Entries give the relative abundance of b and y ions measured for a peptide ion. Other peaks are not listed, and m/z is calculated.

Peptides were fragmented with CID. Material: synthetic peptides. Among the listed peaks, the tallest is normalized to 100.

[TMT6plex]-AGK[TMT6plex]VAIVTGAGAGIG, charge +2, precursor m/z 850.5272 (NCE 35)
301.207(1%) <b(1)>
549.376(11%) <b(7)(2+)>
599.900(10%) <b(8)(2+)>
603.310(2%) <y(8)>
628.411(13%) <b(9)(2+)>
663.929(25%) <b(10)(2+)>
671.916(1%) <y(13)(2+)>
692.440(38%) <b(11)(2+)>
702.378(3%) <y(9)>
715.487(2%) <b(3)>
727.958(48%) <b(12)(2+)>
756.469(100%) <b(13)(2+)>
813.011(53%) <b(14)(2+)>
814.555(5%) <b(4)>
815.462(3%) <y(10)>
885.592(4%) <b(5)>
886.499(2%) <y(11)>
998.676(9%) <b(6)>
1097.745(11%) <b(7)>
1198.792(4%) <b(8)>
1255.814(2%) <b(9)>
1326.851(2%) <b(10)>
1399.847(1%) <y(14)>

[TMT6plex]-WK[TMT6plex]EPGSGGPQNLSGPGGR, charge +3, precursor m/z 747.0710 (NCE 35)
386.215(21%) <y(4)>
387.257(34%) <b(2)(2+)>
416.250(24%) <b(1)>
443.236(45%) <y(5)>
500.305(13%) <b(4)(2+)>
520.268(5%) <y(11)(2+)>
528.816(32%) <b(5)(2+)>
530.268(90%) <y(6)>
572.332(34%) <b(6)(2+)>
592.294(11%) <y(13)(2+)>
600.843(37%) <b(7)(2+)>
620.805(8%) <y(14)(2+)>
629.353(68%) <b(8)(2+)>
643.352(39%) <y(7)>
669.331(24%) <y(15)(2+)>
677.880(16%) <b(9)(2+)>
733.853(11%) <y(16)(2+)>
757.395(42%) <y(8)>
773.507(18%) <b(2)>
855.472(100%) <b(12)(2+)>
885.454(18%) <y(9)>
898.988(66%) <b(13)(2+)>
902.550(61%) <b(3)>
912.482(66%) <y(17)(2+)>
927.499(37%) <b(14)(2+)>
976.026(3%) <b(15)(2+)>
982.506(34%) <y(10)>
1004.536(3%) <b(16)(2+)>
1033.047(53%) <b(17)(2+)>
1039.528(26%) <y(11)>
1056.624(8%) <b(5)>
1096.549(32%) <y(12)>
1143.656(8%) <b(6)>
1183.581(13%) <y(13)>
1200.678(8%) <b(7)>
1240.603(8%) <y(14)>
1257.699(18%) <b(8)>
1337.656(97%) <y(15)>
1466.698(11%) <y(16)>

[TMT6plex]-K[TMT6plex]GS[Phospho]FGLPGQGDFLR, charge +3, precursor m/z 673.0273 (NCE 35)
294.218(1%) <b(1)(2+)>
322.728(3%) <b(2)(2+)>
406.228(3%) <b(3)(2+)>
435.271(24%) <y(3)>
445.230(12%) <y(8)(2+)>
501.772(28%) <y(9)(2+)>
508.273(19%) <b(5)(2+)>
564.815(100%) <b(6)(2+)>
587.428(1%) <b(1)>
603.817(1%) <y(11)(2+)>
607.320(4%) <y(5)>
613.341(1%) <b(7)(2+)>
641.852(11%) <b(8)(2+)>
644.450(3%) <b(2)>
705.881(3%) <b(9)(2+)>
734.392(3%) <b(10)(2+)>
735.378(3%) <y(6)>
791.905(14%) <b(11)(2+)>
792.400(18%) <y(7)>
865.439(4%) <b(12)(2+)>
889.453(86%) <y(8)>
921.981(5%) <b(13)(2+)>
1002.537(6%) <y(9)>
1059.558(4%) <y(10)>
1128.622(4%) <b(6)>
1206.627(7%) <y(11)>

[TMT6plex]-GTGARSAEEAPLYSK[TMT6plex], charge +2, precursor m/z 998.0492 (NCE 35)
376.276(48%) <y(1)>
388.239(5%) <b(2)>
445.261(8%) <b(3)>
463.308(31%) <y(2)>
480.259(2%) <b(8)(2+)>
516.298(3%) <b(4)>
518.797(3%) <y(7)(2+)>
544.780(11%) <b(9)(2+)>
580.299(8%) <b(10)(2+)>
583.319(2%) <y(8)(2+)>
618.837(2%) <y(9)(2+)>
626.371(36%) <y(3)>
628.825(12%) <b(11)(2+)>
662.353(3%) <y(10)(2+)>
672.399(16%) <b(5)>
685.367(14%) <b(12)(2+)>
739.455(16%) <y(4)>
740.404(6%) <y(11)(2+)>
759.431(9%) <b(6)>
766.899(16%) <b(13)(2+)>
775.922(11%) <y(12)(2+)>
804.433(9%) <y(13)(2+)>
810.415(31%) <b(14)(2+)>
830.468(12%) <b(7)>
836.508(100%) <y(5)>
854.957(9%) <y(14)(2+)>
907.545(98%) <y(6)>
959.511(89%) <b(8)>
1036.588(47%) <y(7)>
1088.553(91%) <b(9)>
1159.590(56%) <b(10)>
1165.630(16%) <y(8)>
1236.667(9%) <y(9)>
1256.643(6%) <b(11)>
1323.699(20%) <y(10)>
1369.727(23%) <b(12)>
1479.800(2%) <y(11)>
1532.791(23%) <b(13)>
1550.838(3%) <y(12)>
1619.823(11%) <b(14)>
1708.907(3%) <y(14)>

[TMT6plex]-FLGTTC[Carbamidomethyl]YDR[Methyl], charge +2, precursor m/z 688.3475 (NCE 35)
304.162(2%) <y(2)>
377.239(39%) <b(1)>
467.225(2%) <y(3)>
490.323(28%) <b(2)>
500.232(1%) <y(8)(2+)>
547.344(9%) <b(3)>
627.255(4%) <y(4)>
648.392(15%) <b(4)>
728.303(7%) <y(5)>
749.440(10%) <b(5)>
829.351(8%) <y(6)>
886.372(51%) <y(7)>
909.470(13%) <b(6)>
999.456(41%) <y(8)>
1072.533(10%) <b(7)>
1187.560(100%) <b(8)>

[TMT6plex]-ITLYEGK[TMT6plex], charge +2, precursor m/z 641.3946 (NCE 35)
343.254(44%) <b(1)>
376.276(8%) <y(1)>
433.297(74%) <y(2)>
444.302(38%) <b(2)>
557.386(41%) <b(3)>
562.340(43%) <y(3)>
720.449(28%) <b(4)>
725.403(71%) <y(4)>
838.487(35%) <y(5)>
849.492(48%) <b(5)>
906.513(5%) <b(6)>
939.535(100%) <y(6)>

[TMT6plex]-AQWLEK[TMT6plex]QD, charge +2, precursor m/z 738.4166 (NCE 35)
301.207(14%) <b(1)>
429.266(21%) <b(2)>
431.248(1%) <y(5)(2+)>
524.287(3%) <y(6)(2+)>
588.317(5%) <y(7)(2+)>
607.869(48%) <b(6)(2+)>
615.345(27%) <b(3)>
619.361(37%) <y(3)>
671.898(100%) <b(7)(2+)>
728.429(20%) <b(4)>
748.404(15%) <y(4)>
857.472(27%) <b(5)>
861.488(24%) <y(5)>
1047.567(23%) <y(6)>
1175.626(11%) <y(7)>
1214.730(1%) <b(6)>

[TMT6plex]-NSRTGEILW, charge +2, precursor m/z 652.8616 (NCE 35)
205.097(6%) <y(1)>
318.181(8%) <y(2)>
344.213(5%) <b(1)>
344.701(2%) <b(4)(2+)>
373.211(3%) <b(5)(2+)>
431.245(5%) <b(2)>
437.743(62%) <y(7)(2+)>
481.259(2%) <y(8)(2+)>
494.275(54%) <b(7)(2+)>
550.817(99%) <b(8)(2+)>
560.308(100%) <y(4)>
587.346(10%) <b(3)>
617.329(8%) <y(5)>
688.394(2%) <b(4)>
718.377(3%) <y(6)>
745.415(3%) <b(5)>
874.458(16%) <b(6)>
961.510(7%) <y(8)>
987.542(18%) <b(7)>
1100.626(17%) <b(8)>

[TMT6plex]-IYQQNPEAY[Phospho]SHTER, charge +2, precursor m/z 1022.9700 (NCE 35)
343.254(4%) <b(1)>
405.209(1%) <y(3)>
506.318(4%) <b(2)>
542.268(2%) <y(4)>
629.300(3%) <y(5)>
634.376(5%) <b(3)>
762.435(7%) <b(4)>
820.869(3%) <b(11)(2+)>
872.330(3%) <y(6)>
876.478(23%) <b(5)>
935.914(2%) <b(13)(2+)>
943.367(12%) <y(7)>
973.530(100%) <b(6)>
1072.410(2%) <y(8)>
1102.573(7%) <b(7)>
1169.462(19%) <y(9)>
1173.610(3%) <b(8)>
1283.505(7%) <y(10)>
1416.640(2%) <b(9)>
1503.672(1%) <b(10)>
1702.686(5%) <y(13)>
1870.821(3%) <b(13)>

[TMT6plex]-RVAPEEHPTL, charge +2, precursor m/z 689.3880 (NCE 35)
233.150(3%) <y(2)>
330.202(31%) <y(3)>
386.271(5%) <b(1)>
391.740(3%) <b(5)(2+)>
447.222(1%) <y(8)(2+)>
456.261(15%) <b(6)(2+)>
467.261(5%) <y(4)>
485.340(3%) <b(2)>
524.790(93%) <b(7)(2+)>
556.377(17%) <b(3)>
573.317(17%) <b(8)(2+)>
596.304(8%) <y(5)>
623.841(18%) <b(9)(2+)>
653.430(2%) <b(4)>
782.472(30%) <b(5)>
822.399(13%) <y(7)>
893.436(3%) <y(8)>
911.515(45%) <b(6)>
992.505(3%) <y(9)>
1048.574(100%) <b(7)>

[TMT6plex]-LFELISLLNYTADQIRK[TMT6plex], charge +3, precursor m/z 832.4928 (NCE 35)
266.692(1%) <y(2)(2+)>
343.254(15%) <b(1)>
376.276(45%) <y(1)>
387.263(100%) <y(4)(2+)>
444.777(21%) <y(5)(2+)>
480.295(3%) <y(6)(2+)>
490.323(14%) <b(2)>
530.819(2%) <y(7)(2+)>
532.377(5%) <y(2)>
612.351(6%) <y(8)(2+)>
619.365(26%) <b(3)>
645.461(12%) <y(3)>
669.372(14%) <y(9)(2+)>
725.914(20%) <y(10)(2+)>
732.449(35%) <b(4)>
773.519(32%) <y(4)>
782.456(25%) <y(11)(2+)>
825.972(8%) <y(12)(2+)>
845.533(17%) <b(5)>
882.514(25%) <y(13)(2+)>
888.546(9%) <y(5)>
932.565(14%) <b(6)>
939.057(14%) <y(14)(2+)>
959.584(8%) <y(6)>
1003.578(20%) <y(15)(2+)>
1045.650(6%) <b(7)>
1060.631(20%) <y(7)>
1077.112(28%) <y(16)(2+)>
1158.734(9%) <b(8)>
1223.695(6%) <y(8)>
1272.776(8%) <b(9)>
1337.737(5%) <y(9)>
1435.840(6%) <b(10)>
1450.822(1%) <y(10)>
1607.925(3%) <b(12)>
1650.938(3%) <y(12)>
1722.952(24%) <b(13)>
1764.022(1%) <y(13)>
1964.094(1%) <b(15)>